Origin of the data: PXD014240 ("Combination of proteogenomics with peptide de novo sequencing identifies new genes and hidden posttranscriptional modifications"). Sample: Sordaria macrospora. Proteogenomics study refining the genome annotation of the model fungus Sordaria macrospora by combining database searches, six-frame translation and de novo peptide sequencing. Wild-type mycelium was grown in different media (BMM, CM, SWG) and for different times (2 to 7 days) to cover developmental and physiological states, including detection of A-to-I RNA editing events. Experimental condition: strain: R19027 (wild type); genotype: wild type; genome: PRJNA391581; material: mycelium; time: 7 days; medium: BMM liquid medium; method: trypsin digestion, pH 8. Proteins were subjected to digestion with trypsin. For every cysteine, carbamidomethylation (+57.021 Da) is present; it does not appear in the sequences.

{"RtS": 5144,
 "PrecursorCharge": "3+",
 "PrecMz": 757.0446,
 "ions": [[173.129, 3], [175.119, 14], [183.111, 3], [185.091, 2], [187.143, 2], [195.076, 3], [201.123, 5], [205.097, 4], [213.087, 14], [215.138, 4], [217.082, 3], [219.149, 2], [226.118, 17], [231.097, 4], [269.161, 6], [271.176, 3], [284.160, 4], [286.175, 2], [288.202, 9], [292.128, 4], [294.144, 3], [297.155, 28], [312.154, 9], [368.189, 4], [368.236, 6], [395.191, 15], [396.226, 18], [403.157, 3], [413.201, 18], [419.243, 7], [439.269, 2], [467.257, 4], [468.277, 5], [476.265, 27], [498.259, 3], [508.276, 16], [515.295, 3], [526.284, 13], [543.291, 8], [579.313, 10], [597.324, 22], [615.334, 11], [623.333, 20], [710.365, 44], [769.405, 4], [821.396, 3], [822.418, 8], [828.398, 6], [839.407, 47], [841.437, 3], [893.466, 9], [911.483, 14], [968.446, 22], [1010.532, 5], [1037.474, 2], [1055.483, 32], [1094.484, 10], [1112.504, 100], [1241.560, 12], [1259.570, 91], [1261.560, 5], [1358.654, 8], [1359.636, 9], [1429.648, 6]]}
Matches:
  ETVTLAPGAAVFGSEESFGMIR (99%)
Molecular formula: C100H157N25O33S
Mass error: +1.0 ppm
Matched intensity: 82%
Cleavages seen: 15 of 21
Taxon: Sordaria macrospora
Precursor neutral mass: 2268.112 Da
Peak assignments:
173.129  internal TV-CO
175.119  y1
183.111  internal TV-H2O
187.143  internal TL-CO
201.123  internal TV
205.097  internal FG
213.087  b2-H2O
215.138  internal TL
217.082  internal SE
226.118  internal APG
231.097  b2
271.176  y2-NH3
286.175  internal TLA
288.202  y2
292.128  internal FGS
297.155  internal APGA
312.154  b3-H2O
396.226  internal PGAAV
413.201  b4-H2O
419.243  y3
476.265  y4
526.284  b5-H2O
543.291  internal PGAAVF
597.324  b6-H2O
615.334  b6
623.333  y5
710.365  y6
769.405  b8
821.396  y7-H2O
839.407  y7
893.466  b10-H2O
911.483  b10
968.446  y8
1037.474  y9-H2O
1055.483  y9
1094.484  y10-H2O
1112.504  y10
1241.560  y11-H2O
1259.570  y11